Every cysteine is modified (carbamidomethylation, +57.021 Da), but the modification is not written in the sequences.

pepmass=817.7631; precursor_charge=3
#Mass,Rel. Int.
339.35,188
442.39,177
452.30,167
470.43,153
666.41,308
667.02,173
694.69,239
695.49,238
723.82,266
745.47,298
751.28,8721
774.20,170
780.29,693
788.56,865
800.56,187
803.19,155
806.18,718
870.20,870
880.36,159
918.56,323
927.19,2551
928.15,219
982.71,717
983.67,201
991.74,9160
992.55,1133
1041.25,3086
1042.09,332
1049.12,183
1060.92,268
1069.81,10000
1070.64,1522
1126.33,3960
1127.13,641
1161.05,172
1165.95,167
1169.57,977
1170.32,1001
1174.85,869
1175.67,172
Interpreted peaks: y11²⁺ (666.41) | y12²⁺ (723.82) | y13²⁺ (788.56) | y15²⁺ (927.19) | y16²⁺ (991.74) | y17²⁺ (1041.25) | y17³⁺ (694.69) | y18²⁺ (1069.81) | y19²⁺ (1126.33) | y19³⁺ (751.28) | y20²⁺ (1169.57) | y16-H2O²⁺ (982.71) | y14²⁺ or b15-H2O²⁺ (870.20)
Peptide call: LSLGVENYEDIER(+10)DIIQALDK(+8) (confident, 99%)
Modified residues: a heavy SILAC label on R13 and a heavy SILAC label on K21 | Molecular formula: C94[13C]12H173N21[15N]6O38 | Protein: homocysteine desulfhydrase (NWMN_0351, A0A0H3KEB2)

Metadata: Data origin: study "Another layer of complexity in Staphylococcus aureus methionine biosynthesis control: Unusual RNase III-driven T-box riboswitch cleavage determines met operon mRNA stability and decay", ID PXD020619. The sample was obtained from Staphylococcus aureus subsp. aureus str. Newman. Sample conditions: strain: Newman; material: cells; medium: chemically defined medium without methionine; treatment: methionine addition after methionine deprivation; dose: 10 mM methionine. Enzyme used for proteolysis: trypsin. Fragment masses are of low resolution, good to about 0.5 m/z.